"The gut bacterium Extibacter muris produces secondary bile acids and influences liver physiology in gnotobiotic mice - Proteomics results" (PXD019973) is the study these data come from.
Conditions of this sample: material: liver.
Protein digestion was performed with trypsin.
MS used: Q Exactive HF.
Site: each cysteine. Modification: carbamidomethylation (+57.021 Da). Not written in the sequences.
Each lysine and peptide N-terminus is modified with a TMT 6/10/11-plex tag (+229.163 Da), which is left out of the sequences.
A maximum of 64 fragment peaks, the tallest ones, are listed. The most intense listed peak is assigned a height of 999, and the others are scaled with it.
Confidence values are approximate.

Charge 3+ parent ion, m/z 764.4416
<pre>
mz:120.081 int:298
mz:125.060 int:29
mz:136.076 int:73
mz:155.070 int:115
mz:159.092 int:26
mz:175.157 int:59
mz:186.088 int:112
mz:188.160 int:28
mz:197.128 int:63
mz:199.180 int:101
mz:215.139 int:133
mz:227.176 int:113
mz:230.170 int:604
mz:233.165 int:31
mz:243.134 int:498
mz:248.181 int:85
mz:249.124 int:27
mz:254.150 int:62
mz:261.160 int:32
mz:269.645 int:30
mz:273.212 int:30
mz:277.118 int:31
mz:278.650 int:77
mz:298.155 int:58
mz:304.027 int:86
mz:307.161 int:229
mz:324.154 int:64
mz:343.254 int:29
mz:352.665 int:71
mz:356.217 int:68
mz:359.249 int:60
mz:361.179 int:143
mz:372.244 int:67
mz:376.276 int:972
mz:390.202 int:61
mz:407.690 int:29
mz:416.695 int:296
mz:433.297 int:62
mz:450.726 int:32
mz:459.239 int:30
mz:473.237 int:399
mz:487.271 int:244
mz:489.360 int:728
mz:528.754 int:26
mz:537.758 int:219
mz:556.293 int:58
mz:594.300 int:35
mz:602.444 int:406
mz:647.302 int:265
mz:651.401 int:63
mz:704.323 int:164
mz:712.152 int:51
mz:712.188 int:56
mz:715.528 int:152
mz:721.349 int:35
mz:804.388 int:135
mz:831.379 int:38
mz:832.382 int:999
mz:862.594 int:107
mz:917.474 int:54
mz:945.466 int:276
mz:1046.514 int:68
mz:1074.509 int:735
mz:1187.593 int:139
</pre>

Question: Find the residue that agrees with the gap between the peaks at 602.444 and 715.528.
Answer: Gap of 113.084 observed, consistent with residue mass 113.084 for leucine or isoleucine (L/I).

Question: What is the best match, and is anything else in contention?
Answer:
  AADCGQLEILEFLLLK	99%

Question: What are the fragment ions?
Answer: 832.382: b6; 376.276: y1; 1074.509: b8; 489.360: y2; 230.170: intact tag; 243.134: int LE; 602.444: y3; 120.081: F immonium; 945.466: b7; 647.302: b4; 487.271: b3; 704.323: b5; 715.528: y4; 1187.593: b9; 804.388: a6; 215.139: int LE-CO; 227.176: int IL; 186.088: int GQ; 862.594: y5; 199.180: int IL-CO; 356.217: int LEI; 1046.514: a8; 372.244: b2; 390.202: int LEF; 359.249: y1-NH3; 917.474: a7; 261.160: int FL; 277.118: int EF; 233.165: int FL-CO; 273.212: a1; 249.124: int EF-CO

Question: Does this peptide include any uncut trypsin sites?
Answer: Count: 0.

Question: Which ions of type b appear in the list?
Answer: b2, b3, b4, b5, b6, b7, b8 and b9.